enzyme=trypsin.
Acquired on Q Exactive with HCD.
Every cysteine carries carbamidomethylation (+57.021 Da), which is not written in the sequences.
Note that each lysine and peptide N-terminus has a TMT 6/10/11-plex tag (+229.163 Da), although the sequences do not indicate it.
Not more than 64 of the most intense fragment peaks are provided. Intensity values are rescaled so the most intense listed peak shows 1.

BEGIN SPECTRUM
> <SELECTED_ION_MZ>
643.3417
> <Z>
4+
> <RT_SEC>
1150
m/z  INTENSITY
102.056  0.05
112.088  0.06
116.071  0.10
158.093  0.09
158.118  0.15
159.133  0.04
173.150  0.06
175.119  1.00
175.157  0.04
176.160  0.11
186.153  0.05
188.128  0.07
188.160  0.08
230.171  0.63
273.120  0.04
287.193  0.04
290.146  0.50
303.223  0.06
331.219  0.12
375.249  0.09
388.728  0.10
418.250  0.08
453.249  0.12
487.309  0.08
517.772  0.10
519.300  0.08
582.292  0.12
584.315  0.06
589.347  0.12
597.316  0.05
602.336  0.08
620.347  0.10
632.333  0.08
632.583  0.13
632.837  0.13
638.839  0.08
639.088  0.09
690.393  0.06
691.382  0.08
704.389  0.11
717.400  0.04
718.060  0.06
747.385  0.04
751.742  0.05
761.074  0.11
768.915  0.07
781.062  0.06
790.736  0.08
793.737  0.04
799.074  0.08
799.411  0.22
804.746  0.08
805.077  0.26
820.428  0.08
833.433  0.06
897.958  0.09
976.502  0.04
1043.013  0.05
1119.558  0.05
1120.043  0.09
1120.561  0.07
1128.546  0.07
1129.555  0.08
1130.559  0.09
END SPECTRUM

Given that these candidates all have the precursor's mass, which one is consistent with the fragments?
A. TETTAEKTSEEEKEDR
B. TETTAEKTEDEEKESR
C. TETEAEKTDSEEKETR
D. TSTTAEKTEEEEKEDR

Option D. In terms of matched b and y ions, the counts are 16 for A, 5 for B, 5 for C and 23 for D.

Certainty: firm, 99%
Annotated peaks: 102.056 E immonium, 112.088 R-17 immonium, 158.093 y(1)-17, 175.119 y(1), 230.171 intact tag, 273.120 y(2)-17, 290.146 y(2), 303.223 a(1), 331.219 b(1), 388.728 y(4)^2, 418.250 b(2), 453.249 y(5)^2, 487.309 int(EK), 517.772 y(6)^2, 519.300 b(3), 582.292 y(7)^2, 584.315 y(10)^3, 589.347 b(7)^2, 602.336 b(4)-18, 620.347 b(4), 638.839 parent-18^4, 639.088 parent-17^4, 691.382 b(5), 704.389 b(9)^2, 717.400 int(EKTE), 718.060 b(13)^3, 747.385 y(15)^3, 761.074 b(14)^3, 768.915 b(10)^2, 799.411 b(15)^3, 820.428 b(6), 833.433 b(11)^2, 897.958 b(12)^2, 1120.561 y(15)^2